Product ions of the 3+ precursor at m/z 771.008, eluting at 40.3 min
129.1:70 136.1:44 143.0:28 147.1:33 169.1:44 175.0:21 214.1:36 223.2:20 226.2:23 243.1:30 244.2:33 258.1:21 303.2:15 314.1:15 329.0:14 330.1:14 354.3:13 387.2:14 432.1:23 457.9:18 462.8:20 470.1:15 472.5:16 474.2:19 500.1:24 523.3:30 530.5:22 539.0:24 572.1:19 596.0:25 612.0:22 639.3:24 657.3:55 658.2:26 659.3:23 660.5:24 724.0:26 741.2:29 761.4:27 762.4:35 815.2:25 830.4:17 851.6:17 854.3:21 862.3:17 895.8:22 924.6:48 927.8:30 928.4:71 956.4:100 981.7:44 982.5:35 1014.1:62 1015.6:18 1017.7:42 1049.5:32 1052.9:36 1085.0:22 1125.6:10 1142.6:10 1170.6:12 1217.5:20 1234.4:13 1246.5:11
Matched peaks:
175.0	y1 +R
258.1	y5 2+
815.2	y8 +SRG
530.5	y10 2+ +DE
596.0	y11 2+ +M
660.5	y12 2+ +E
854.3	y15 2+ +EQM
956.4	y17 2+ +GM[Oxidation]
1014.1	y18 2+ +D
1049.5	y19 2+ +A
1085.0	y20 2+ +A
724.0	y20 3+
143.0	b2 +AA
214.1	b3 +A
1234.4	b12-H2O
927.8	y16 2+ or b18 2+
Peptide candidates:
#1 AAAADGM[Oxidation]EQMEMDESRGGIGLR | 50%
#2 AAAADGMEQM[Oxidation]EMDESRGGIGLR | 45%
From protein: 26S proteasome regulatory subunit 8 (psmc5.L, Q6GQB7)
Residues: 9-30
Observed mass: 2310.002 Da

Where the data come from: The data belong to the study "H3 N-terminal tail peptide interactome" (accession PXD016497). Taxon: Xenopus laevis. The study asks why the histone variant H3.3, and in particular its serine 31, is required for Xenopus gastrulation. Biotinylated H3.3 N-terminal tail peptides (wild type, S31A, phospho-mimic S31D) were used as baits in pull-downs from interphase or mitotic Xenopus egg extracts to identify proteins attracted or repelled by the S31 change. The digestion used trypsin. For these measurements the instrument was Orbitrap Fusion and fragmentation was done by HCD. Fragments were measured at unit resolution, so match them within 0.5 m/z.